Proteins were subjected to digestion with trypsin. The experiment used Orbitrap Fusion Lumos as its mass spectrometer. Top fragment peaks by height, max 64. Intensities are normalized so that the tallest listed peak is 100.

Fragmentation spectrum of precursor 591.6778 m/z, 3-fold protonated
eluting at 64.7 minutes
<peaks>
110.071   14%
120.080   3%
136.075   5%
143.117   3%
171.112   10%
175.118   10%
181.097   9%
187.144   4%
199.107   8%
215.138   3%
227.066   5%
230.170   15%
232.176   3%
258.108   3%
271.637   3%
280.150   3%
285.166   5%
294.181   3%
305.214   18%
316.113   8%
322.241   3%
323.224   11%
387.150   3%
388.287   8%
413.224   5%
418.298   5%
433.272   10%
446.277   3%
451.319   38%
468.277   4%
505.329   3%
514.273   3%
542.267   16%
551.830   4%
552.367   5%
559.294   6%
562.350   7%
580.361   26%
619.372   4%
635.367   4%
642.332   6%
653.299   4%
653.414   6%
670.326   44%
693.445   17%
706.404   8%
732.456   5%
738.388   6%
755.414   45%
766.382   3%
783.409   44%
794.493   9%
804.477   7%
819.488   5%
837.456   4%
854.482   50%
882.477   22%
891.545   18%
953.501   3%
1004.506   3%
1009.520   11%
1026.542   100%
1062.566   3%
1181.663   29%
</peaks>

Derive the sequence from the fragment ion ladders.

The precursor m/z of 591.6778 at charge 3+ translates to a neutral mass of 1772.012 Da.

In the y series, reading runs from the C-terminus and begins at water plus a proton (19.018):
y1 451.319: +432.301 = K(+304.21)
y2 580.361: +129.042 = E
y3 693.445: +113.084 = L/I
y4 794.493: +101.048 = T
y5 891.545: +97.052 = P
What is left from the last y ion to MH+: 881.47 = an unresolved gap

With a proton (1.007) as the starting point, the b ladder from the N-terminus reads:
b2 285.166: +284.159 = a gap that may be Q + R (this step gives no order)
b3 413.224: +128.058 = Q
b4 542.267: +129.043 = E
b5 670.326: +128.059 = Q
b6 783.409: +113.083 = L/I
b7 882.477: +99.068 = V

So far the sequence reads <gap 284.159>QEQLVPTLEK(tmtpro), with masses in place of the unread parts. I and L are not distinguished.

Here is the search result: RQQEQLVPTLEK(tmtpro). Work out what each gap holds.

284.159: RQ, 284.160 by calculation
Peptide mass: 1772.012 Da (calculated).

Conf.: 99%
Peak identities:
854.48,a7
755.41,a6
783.41,b6
670.33,b5
451.32,y1
580.36,y2
882.48,b7
305.21,tag ion
891.55,y5
693.45,y3
542.27,b4
794.49,y4
562.35,y2-H2O
642.33,a5
285.17,b2
413.22,b3
653.30,b5-NH3
1062.57,b9-H2O
446.28,y5(2+)
271.64,b4(2+)
766.38,b6-NH3
514.27,a4